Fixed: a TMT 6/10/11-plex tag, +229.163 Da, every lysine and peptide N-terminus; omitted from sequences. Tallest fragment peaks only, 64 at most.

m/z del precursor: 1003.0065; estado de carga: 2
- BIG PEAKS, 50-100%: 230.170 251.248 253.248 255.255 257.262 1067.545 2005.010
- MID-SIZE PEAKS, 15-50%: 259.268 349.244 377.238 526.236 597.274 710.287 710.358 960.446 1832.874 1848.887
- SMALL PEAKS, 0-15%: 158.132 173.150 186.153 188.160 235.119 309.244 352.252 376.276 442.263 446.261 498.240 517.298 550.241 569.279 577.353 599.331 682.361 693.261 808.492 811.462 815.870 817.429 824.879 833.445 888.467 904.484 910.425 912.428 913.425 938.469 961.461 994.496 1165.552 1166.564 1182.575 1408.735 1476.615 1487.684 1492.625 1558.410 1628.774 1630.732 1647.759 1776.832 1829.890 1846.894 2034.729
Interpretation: unknown

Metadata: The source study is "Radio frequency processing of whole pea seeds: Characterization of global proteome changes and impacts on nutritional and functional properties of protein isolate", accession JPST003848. Species of origin: Lathyrus oleraceus subsp. oleraceus. Sample details: material: seed protein isolate. Digestion protease: trypsin. Instrument of acquisition: Q Exactive.